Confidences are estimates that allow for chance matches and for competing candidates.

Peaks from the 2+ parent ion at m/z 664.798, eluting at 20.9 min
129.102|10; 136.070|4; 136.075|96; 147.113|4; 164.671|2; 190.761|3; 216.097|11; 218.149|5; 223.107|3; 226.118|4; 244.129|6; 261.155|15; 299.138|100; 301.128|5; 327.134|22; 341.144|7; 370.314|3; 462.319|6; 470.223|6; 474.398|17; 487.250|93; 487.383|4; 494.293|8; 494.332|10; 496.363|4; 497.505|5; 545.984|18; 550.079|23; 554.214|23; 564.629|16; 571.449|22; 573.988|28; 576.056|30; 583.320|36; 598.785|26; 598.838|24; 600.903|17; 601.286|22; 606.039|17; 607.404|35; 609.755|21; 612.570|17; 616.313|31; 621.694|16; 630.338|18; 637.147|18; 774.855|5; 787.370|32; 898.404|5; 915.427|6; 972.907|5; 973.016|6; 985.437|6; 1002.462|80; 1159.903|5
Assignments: y1-H2O 129.102, imm. Y 136.075, y1 147.113, int SQ 216.097, y2-NH3 244.129, y2 261.155, a2 299.138, int WN 301.128, b2 327.134, int NPE 341.144, y4-NH3 470.223, y4 487.250, y6 787.370, y7-NH3 898.404, y7 915.427, y8-NH3 985.437, y8 1002.462
Match: YYSQWNPENK, probability 99%
Mods: none
Chemical formula: C61H81N15O19
Monoisotopic mass: 1327.5833 Da
Matched intensity: 47%
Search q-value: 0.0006
Order taken from the database: W5-N6, P7-E8

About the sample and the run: Species of origin: Spironucleus salmonicida. Sample conditions: extract: native anti-HA co-immunoprecipitation eluate. Digest: trypsin. The instrument in this experiment was Orbitrap Fusion Lumos.